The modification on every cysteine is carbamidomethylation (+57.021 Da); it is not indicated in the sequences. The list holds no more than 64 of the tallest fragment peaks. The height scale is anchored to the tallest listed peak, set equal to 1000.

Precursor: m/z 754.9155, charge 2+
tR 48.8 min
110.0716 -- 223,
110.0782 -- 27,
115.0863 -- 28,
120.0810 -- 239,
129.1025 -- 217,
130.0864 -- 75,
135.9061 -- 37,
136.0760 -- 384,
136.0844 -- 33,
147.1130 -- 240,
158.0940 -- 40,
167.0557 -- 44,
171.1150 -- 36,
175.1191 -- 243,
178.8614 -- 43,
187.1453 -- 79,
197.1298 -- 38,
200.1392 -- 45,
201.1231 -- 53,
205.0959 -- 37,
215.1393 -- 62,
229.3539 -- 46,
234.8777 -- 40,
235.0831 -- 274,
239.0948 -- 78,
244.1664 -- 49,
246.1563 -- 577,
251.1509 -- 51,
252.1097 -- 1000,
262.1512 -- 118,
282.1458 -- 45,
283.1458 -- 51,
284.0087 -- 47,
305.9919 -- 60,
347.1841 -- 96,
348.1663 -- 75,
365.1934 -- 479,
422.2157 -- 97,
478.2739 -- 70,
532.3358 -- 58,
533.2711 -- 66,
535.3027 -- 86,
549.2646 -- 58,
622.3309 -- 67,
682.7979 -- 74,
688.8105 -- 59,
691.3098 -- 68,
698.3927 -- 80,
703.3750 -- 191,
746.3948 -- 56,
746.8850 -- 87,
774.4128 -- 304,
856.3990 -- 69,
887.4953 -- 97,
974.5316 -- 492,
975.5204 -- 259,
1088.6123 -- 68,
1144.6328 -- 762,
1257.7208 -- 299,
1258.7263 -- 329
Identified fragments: 175.1191 is y1 +R | 246.1563 is y2 +A | 533.2711 is y5 +TAD | 703.3750 is y7 +GL | 774.4128 is y8 +A | 887.4953 is y9 +I | 974.5316 is y10 +S | 1144.6328 is y12 +GI | 1257.7208 is y13 +I | 252.1097 is b2 +NH | 365.1934 is b3 +I | 422.2157 is b4 +G | 535.3027 is b5 +I | 622.3309 is b6 +S | 158.0940 is y1-NH3 | 235.0831 is b2-NH3 | 347.1841 is b3-H2O | 348.1663 is b3-NH3 | 746.3948 is precursor-NH3²⁺ | 171.1150 is int. IG | 187.1453 is int. LT-CO | 197.1298 is int. LT-H2O | 201.1231 is int. IS | 215.1393 is int. LT | 251.1509 is int. HI | 110.0716 is H immonium | 1258.7263 is y13+i
Rank 1: NHIGISIAGLTADAR
Assignment confidence: firm, 99%
PTMs: none | Bond coverage: 10 of 14 | Protein's organism: Homo sapiens

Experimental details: The sample material stems from Homo sapiens. For these spectra the fragmentation method was HCD.